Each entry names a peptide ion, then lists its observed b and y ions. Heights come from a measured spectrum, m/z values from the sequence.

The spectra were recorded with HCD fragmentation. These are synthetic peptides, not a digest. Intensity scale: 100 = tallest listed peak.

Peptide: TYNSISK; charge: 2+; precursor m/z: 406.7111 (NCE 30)
- 147.113|24.0 <y1>
- 234.145|54.0 <y2>
- 265.118|14.0 <b2>
- 347.229|12.0 <y3>
- 356.187|2.0 <y6 2+>
- 434.261|22.0 <y4>
- 548.304|100.0 <y5>
- 711.367|34.0 <y6>

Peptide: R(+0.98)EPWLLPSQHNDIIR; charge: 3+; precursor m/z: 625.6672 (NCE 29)
- 175.119|5.8 <y1>
- 287.135|23.2 <b2>
- 288.203|1.4 <y2>
- 384.212|4.3 <y6 2+>
- 401.287|5.8 <y3>
- 491.757|4.3 <y8 2+>
- 516.314|2.9 <y4>
- 540.283|100.0 <y9 2+>
- 596.825|46.4 <y10 2+>
- 630.357|8.7 <y5>
- 653.367|36.2 <y11 2+>
- 683.351|1.4 <b5>
- 746.407|21.7 <y12 2+>
- 767.416|11.6 <y6>
- 794.933|62.3 <y13 2+>
- 796.435|2.9 <b6>
- 850.941|2.9 <b14 2+>
- 895.474|1.4 <y7>
- 982.506|5.8 <y8>
- 1079.559|69.6 <y9>
- 1192.643|10.1 <y10>
- 1305.727|5.8 <y11>

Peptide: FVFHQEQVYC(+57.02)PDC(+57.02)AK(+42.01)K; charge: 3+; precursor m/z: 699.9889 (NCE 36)
- 147.113|11.0 <y1>
- 247.144|8.0 <b2>
- 317.218|35.0 <y2>
- 380.687|19.0 <y6 2+>
- 388.255|12.0 <y3>
- 458.719|4.0 <b7 2+>
- 531.271|17.0 <b4>
- 542.234|4.0 <y8 2+>
- 548.286|35.0 <y4>
- 659.330|15.0 <b5>
- 663.313|19.0 <y5>
- 760.366|100.0 <y6>
- 788.373|24.0 <b6>
- 916.431|54.0 <b7>
- 920.396|23.0 <y7>
- 1015.500|41.0 <b8>
- 1083.460|13.0 <y8>
- 1178.563|5.0 <b9>

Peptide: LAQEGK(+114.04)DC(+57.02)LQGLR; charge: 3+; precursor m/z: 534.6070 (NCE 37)
- 175.119|47.0 <y1>
- 185.128|27.0 <b2>
- 288.203|9.0 <y2>
- 313.187|9.0 <b3>
- 345.224|96.0 <y3>
- 442.230|3.0 <b4>
- 473.283|99.0 <y4>
- 552.285|8.0 <y8 2+>
- 580.796|5.0 <y9 2+>
- 586.367|48.0 <y5>
- 746.398|63.0 <y6>
- 856.416|2.0 <b7>
- 861.425|100.0 <y7>
- 1103.563|9.0 <y8>
- 1160.584|26.0 <y9>
- 1289.627|10.0 <y10>

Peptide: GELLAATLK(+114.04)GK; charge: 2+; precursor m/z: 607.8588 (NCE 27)
- 147.113|4.0 <y1>
- 187.071|19.0 <b2>
- 204.134|8.0 <y2>
- 300.155|66.0 <b3>
- 413.239|15.0 <b4>
- 446.272|12.0 <y3>
- 458.285|5.0 <y8 2+>
- 484.277|10.0 <b5>
- 514.827|6.0 <y9 2+>
- 555.314|4.0 <b6>
- 559.356|12.0 <y4>
- 656.361|3.0 <b7>
- 660.404|29.0 <y5>
- 731.441|64.0 <y6>
- 802.478|100.0 <y7>
- 915.562|32.0 <y8>
- 1011.583|4.0 <b9>
- 1028.646|7.0 <y9>

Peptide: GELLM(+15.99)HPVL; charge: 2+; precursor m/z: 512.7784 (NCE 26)
- 132.102|17.0 <y1>
- 187.071|100.0 <b2>
- 231.170|3.0 <y2>
- 300.155|73.0 <b3>
- 328.223|23.0 <y3>
- 363.204|8.0 <y6 2+>
- 413.239|9.0 <b4>
- 419.746|89.0 <y7 2+>
- 465.282|29.0 <y4>
- 484.268|3.0 <y8 2+>
- 560.275|4.0 <b5>
- 612.317|69.0 <y5>
- 697.334|6.0 <b6>
- 725.401|77.0 <y6>
- 794.387|2.0 <b7>
- 838.486|54.0 <y7>
- 893.455|10.0 <b8>

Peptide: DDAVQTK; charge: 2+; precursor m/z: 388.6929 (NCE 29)
- 147.113|20.0 <y1>
- 231.061|88.0 <b2>
- 238.147|1.0 <y4 2+>
- 248.160|60.0 <y2>
- 273.666|1.0 <y5 2+>
- 302.098|25.0 <b3>
- 376.219|44.0 <y3>
- 475.287|73.0 <y4>
- 546.325|100.0 <y5>
- 661.352|14.0 <y6>